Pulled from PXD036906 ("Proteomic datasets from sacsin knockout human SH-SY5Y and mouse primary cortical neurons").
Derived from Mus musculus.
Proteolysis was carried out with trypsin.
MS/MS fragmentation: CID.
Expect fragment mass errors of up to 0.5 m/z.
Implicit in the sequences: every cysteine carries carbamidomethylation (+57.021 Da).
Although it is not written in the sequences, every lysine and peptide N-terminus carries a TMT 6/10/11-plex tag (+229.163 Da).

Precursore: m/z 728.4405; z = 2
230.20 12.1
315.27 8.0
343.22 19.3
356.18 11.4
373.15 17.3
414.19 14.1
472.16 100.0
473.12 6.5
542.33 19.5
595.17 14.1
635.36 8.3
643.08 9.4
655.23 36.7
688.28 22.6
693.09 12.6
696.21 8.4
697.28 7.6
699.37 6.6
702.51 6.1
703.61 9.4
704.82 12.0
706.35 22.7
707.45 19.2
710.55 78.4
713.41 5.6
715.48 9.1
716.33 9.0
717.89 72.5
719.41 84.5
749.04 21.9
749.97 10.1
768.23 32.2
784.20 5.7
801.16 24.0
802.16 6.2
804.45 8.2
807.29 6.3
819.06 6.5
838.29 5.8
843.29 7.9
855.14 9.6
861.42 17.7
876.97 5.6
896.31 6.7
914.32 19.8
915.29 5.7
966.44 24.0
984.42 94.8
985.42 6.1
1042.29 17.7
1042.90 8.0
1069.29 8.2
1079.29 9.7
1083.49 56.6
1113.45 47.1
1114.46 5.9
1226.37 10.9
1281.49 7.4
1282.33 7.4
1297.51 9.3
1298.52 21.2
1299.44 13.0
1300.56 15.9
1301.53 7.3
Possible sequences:
1. LAQLLSEVPTR (very strong, 99%)
Modified residues: only the fixed ones
Error: +0.3 ppm
Explained intensity: 59%
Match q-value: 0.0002
Matched peaks: 373.15 [y(3)] | 472.16 [y(4)] | 688.28 [y(6)] | 801.16 [y(7)] | 914.32 [y(8)] | 1042.29 [y(9)] | 1113.45 [y(10)] | 343.22 [b(1)] | 414.19 [b(2)] | 542.33 [b(3)] | 655.23 [b(4)] | 768.23 [b(5)] | 855.14 [b(6)] | 984.42 [b(7)] | 1083.49 [b(8)] | 1281.49 [b(10)] | 356.18 [y(3)-NH3] | 784.20 [y(7)-NH3] | 896.31 [y(8)-H2O] | 838.29 [b(6)-NH3] | 966.44 [b(7)-H2O] | 315.27 [a(1)] | 719.41 [prec-H2O++] | 473.12 [y(4) M+1] | 802.16 [y(7) M+1] | 915.29 [y(8) M+1] | 985.42 [b(7) M+1] | 1114.46 [y(10) M+1] | 1282.33 [b(10) M+1]